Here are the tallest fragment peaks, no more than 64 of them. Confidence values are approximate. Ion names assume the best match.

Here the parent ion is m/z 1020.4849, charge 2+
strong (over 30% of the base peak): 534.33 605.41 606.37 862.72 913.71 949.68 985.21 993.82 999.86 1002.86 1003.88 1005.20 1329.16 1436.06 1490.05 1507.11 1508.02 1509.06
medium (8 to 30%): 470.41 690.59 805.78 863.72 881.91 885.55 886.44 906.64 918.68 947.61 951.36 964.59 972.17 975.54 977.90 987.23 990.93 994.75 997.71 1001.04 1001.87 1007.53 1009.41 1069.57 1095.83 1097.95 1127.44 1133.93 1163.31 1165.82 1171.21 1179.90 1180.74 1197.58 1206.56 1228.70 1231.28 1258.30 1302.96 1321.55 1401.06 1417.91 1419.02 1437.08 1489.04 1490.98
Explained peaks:
534.33  y4
605.41  y5
805.78  y7
862.72  y8
949.68  y9
1436.06  b14
1507.11  b15
1417.91  b14-H2O
1489.04  b15-H2O
1419.02  b14-H2O isotope
1437.08  b14 isotope
1508.02  b15 isotope
Proposed peptide: GVETSVLEEFSGSIAPM(+15.99)DR [probable]
Calculated monoisotopic mass: 2038.9517 Da; Matched intensity: 26%

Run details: Species sampled: Selaginella moellendorffii. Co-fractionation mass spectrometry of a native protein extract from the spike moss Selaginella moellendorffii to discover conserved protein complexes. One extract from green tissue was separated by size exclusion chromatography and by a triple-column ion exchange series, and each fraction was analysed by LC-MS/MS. Experimental condition: run type: fraction series; material: green tissue; extract: native protein extract, size exclusion chromatography; fraction: SEC fraction 06. The protein sample was treated with trypsin for digestion. The measurements were made on Orbitrap Fusion Lumos. Expect fragment mass errors of up to 0.5 m/z.